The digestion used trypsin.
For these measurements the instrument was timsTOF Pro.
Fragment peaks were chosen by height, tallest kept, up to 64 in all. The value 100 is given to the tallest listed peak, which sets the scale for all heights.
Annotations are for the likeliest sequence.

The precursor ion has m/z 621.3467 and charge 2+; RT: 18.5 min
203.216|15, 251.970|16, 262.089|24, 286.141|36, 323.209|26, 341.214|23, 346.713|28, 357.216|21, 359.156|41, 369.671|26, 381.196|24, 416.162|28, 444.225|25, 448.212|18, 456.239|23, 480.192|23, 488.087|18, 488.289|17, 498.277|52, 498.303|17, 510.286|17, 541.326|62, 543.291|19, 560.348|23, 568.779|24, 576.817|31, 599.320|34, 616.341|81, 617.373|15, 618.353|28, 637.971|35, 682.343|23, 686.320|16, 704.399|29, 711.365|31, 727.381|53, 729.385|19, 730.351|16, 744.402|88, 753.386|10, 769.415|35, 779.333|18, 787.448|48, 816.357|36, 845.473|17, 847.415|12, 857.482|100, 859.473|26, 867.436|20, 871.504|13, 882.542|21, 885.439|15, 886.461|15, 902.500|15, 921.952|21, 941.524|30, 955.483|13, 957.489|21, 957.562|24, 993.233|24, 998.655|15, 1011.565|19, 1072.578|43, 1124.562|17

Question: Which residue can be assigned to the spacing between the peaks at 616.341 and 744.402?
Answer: The difference is 128.061, which corresponds to glutamine (Q), residue mass 128.059.

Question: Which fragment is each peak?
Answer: 488.289 y4 | 616.341 y5 | 744.402 y6 | 857.482 y7 | 286.141 b3 | 885.439 b8 | 599.320 y5-NH3 | 727.381 y6-NH3 | 576.817 y10-H2O++ | 867.436 b8-H2O | 341.214 int VLQ | 456.239 int DVLQ

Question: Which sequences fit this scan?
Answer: AVDVLQQMPLK
Confidence in the match: firm

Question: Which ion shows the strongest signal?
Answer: The peak at m/z 857.482 belongs to y7, i.e. the last 7 residues (LQQMPLK), charge 1+.

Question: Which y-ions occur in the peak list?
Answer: y4, y5, y6 and y7.

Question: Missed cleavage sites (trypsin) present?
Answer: No, none.

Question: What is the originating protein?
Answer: Chromatin assembly factor 1 subunit A (RLF2, Q12495), residues 318 to 328.